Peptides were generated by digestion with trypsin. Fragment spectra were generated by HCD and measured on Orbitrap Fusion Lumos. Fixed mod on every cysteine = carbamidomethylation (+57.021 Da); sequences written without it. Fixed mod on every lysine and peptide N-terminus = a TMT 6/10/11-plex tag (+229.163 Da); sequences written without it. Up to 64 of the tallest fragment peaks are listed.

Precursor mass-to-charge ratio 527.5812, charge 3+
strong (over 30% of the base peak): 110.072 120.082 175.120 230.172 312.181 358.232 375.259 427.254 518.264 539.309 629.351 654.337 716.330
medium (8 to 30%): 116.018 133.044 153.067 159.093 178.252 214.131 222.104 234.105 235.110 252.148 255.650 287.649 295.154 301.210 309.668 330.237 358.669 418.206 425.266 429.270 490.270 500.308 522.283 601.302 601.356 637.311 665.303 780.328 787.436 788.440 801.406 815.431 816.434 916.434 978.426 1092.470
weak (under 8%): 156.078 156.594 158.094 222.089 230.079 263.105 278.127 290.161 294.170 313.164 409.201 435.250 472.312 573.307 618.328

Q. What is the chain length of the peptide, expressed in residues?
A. A total of 10 residues.

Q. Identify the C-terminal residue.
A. It is arginine (R).

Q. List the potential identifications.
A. QCM[Oxidation]DFDNLHR
Posterior probability: 99%

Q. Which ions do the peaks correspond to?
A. immonium H 110.072; immonium F 120.082; immonium C(cam) 133.044; y2^2+ 156.594; y1-17 158.094; y1 175.120; internal DN 230.079; intact tag 230.172; internal DF-28 235.110; internal DF 263.105; y2-18 294.170; y2-17 295.154; y2 312.181; a1 330.237; b1 358.232; y3 425.266; a2 490.270; b2 518.264; y4-17 522.283; y4 539.309; b3-64 601.302; a3 637.311; y5 654.337; b3 665.303; b4-64 716.330; b4 780.328; y6 801.406; y7 916.434; b6-64 978.426; b7-64 1092.470